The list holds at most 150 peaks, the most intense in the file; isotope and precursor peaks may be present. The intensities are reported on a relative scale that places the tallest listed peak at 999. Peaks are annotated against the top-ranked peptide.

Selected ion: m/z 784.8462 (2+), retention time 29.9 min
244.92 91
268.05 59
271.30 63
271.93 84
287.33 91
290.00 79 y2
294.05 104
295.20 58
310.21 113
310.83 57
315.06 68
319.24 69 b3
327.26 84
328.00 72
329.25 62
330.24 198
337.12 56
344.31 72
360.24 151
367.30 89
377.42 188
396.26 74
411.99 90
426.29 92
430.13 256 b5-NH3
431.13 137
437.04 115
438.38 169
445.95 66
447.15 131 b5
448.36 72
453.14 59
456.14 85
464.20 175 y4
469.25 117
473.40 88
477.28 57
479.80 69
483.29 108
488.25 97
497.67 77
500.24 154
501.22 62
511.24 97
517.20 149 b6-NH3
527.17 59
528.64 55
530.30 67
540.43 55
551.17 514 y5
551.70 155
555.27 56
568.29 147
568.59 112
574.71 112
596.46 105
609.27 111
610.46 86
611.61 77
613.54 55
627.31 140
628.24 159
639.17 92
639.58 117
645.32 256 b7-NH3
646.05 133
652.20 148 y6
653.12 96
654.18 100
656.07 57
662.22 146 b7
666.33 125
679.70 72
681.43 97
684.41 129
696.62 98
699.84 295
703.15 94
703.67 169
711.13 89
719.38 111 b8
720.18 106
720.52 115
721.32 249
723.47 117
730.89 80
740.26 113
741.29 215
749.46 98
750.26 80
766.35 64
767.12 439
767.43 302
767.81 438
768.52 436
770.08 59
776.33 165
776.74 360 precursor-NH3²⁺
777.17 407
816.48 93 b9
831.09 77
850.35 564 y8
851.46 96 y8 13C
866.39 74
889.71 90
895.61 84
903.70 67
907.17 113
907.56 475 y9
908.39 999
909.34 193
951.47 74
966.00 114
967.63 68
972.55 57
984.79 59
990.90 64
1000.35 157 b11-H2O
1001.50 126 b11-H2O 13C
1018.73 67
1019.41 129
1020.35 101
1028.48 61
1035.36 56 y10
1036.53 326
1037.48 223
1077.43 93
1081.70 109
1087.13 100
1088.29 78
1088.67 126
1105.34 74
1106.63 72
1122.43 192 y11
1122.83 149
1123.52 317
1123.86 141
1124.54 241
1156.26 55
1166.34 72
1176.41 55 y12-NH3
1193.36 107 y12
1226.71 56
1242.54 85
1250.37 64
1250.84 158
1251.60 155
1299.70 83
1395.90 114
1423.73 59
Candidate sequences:
- GNFGASQGPTTSSSDR - firm
Elemental formula: C62H97N21O27
Theoretical neutral mass: 1567.6863 Da
Precursor error: -5.4 ppm
Bond coverage: 11 of 15
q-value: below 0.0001
Protein match: SecA DEAD-like N-terminal domain-containing protein (AB1Y20_000236, A0AB34K7A2)
Protein positions: 2016-2031
Precursor neutral mass: 1567.678 Da
Residues whose order the peaks leave open: G1-F3, D15-R16

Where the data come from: The biological source of the sample is Prymnesium parvum. Experimental condition: strain: 12B1; material: lyophilized cell pellet; extract: tryptic peptides (urea/SDS lysate). Proteolysis: trypsin. Instrument: Orbitrap Fusion, CID. The fragment scans are low resolution (about ±0.5 m/z).